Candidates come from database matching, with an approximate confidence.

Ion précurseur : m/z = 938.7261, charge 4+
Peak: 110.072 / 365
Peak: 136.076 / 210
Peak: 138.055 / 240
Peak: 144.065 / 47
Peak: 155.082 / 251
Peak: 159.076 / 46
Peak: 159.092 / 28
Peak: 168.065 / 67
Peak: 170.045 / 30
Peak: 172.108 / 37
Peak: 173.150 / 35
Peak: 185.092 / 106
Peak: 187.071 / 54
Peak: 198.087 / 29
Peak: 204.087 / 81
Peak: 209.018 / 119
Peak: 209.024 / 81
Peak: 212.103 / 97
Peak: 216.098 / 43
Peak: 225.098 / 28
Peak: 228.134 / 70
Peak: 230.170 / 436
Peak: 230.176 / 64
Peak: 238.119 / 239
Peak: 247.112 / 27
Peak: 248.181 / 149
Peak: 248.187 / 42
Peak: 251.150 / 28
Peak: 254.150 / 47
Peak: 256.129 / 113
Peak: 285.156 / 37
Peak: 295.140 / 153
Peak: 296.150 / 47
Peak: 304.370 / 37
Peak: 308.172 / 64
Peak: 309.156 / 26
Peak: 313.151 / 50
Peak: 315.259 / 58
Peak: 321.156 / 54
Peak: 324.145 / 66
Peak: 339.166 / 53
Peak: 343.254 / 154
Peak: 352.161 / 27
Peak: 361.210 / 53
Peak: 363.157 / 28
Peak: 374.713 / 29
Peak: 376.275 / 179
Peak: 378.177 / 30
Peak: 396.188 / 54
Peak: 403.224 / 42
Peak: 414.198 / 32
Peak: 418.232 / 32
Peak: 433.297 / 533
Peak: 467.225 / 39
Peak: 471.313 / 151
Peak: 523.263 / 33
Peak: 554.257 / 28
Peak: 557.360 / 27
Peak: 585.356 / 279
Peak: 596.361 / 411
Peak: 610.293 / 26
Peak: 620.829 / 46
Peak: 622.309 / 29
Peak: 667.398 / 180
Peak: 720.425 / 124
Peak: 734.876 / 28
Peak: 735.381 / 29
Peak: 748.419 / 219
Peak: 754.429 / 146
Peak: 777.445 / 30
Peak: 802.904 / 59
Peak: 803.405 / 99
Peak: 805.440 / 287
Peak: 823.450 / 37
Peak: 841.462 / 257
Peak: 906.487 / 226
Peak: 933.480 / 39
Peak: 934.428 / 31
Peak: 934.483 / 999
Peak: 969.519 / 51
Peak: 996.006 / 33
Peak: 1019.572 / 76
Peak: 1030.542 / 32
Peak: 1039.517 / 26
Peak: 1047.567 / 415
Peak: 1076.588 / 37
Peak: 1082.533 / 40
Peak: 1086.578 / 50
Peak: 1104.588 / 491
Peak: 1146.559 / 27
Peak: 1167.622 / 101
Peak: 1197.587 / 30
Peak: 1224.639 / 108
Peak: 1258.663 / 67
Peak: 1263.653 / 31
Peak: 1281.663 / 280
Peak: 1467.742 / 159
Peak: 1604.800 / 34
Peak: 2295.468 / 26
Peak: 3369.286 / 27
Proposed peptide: (+229.16)-LQNYGELGPGTTGASSSGAGLHWGGPTQSSAYGK(+229.16)
How sure: 99%
Monoisotopic mass: 3750.8644 Da; Precursor mass error: +2.9 ppm; Share of listed intensity explained: 78%; Source protein: Cyclin-dependent kinase 12 (CDK12, Q9NYV4); Position in protein: 1437-1470; Taxon: Homo sapiens; Observed mass: 3750.875 Da; Order taken from the database: P9-G10, G13-A14, S15-L21, P26-T27
Annotated peaks: 110.072: immonium H; 136.076: immonium Y; 155.082: int(GP); 159.076: int(GT); 159.092: immonium W; 187.071: int(GE); 198.087: int(QS-H2O); 212.103: int(GPG); 216.098: int(QS); 230.170: intact tag; 238.119: int(PGT-H2O); 251.150: int(LH); 256.129: int(PGT); 296.150: int(HW-CO); 308.172: int(GLH); 313.151: int(GPGT); 315.259: a1; 324.145: int(HW); 343.254: b1; 376.275: y1; 414.198: int(PTQS); 433.297: y2; 471.313: b2; 557.360: a3; 585.356: b3; 596.361: y3; 667.398: y4; 720.425: a4; 748.419: b4; 754.429: y5; 777.445: a5; 802.904: y13(2+); 803.405: y13(2+) 13C; 805.440: b5; 823.450: y6-H2O; 841.462: y6; 906.487: a6; 934.483: b6; 969.519: y7; 1019.572: a7; 1030.542: b7-NH3; 1047.567: b7; 1076.588: a8; 1082.533: y20(2+); 1086.578: b8-H2O; 1104.588: b8; 1146.559: y22(2+); 1167.622: y9; 1224.639: y10; 1258.663: b10; 1263.653: y11-H2O; 1281.663: y11; 1467.742: y12; 1604.800: y13

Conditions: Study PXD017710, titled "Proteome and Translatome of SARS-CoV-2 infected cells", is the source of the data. Taxonomy: Homo sapiens. Recorded for this sample: run type: fraction series; material: cells; fraction: 8. Digestion: trypsin. Instrument: Q Exactive HF, HCD.